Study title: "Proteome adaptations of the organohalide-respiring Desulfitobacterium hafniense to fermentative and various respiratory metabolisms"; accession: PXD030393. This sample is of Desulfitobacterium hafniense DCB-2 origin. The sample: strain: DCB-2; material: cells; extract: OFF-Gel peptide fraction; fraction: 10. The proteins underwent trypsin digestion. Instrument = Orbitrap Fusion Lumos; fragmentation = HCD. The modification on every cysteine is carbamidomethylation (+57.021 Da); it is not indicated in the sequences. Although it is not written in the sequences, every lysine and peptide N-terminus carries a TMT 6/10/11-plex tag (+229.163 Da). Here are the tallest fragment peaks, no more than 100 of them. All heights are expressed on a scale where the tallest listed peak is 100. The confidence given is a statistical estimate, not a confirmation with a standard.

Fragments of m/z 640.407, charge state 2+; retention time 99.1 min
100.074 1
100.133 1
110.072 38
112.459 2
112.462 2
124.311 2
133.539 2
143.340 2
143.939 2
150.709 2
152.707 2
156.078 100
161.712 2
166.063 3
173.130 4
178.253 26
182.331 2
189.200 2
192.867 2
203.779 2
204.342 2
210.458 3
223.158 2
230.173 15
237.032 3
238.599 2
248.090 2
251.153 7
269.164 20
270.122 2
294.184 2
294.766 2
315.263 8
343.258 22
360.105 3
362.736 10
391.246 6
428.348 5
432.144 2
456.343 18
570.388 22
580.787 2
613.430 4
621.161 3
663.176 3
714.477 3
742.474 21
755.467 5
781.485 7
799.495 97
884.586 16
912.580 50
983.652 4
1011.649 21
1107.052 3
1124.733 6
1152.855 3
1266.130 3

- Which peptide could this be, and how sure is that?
  1) LINATGIVLH | high

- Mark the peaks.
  {"110.072": "Imm-H", "156.078": "y1", "230.173": "whole tag", "251.153": "y2-H2O", "269.164": "y2", "315.263": "a1", "343.258": "b1", "428.348": "a2", "456.343": "b2", "570.388": "b3", "714.477": "a5", "742.474": "b5", "781.485": "b6-H2O", "799.495": "b6", "884.586": "a7", "912.580": "b7", "983.652": "a8", "1011.649": "b8", "1124.733": "b9"}

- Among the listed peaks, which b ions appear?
  b1, b2, b3, b5, b6, b7, b8 and b9.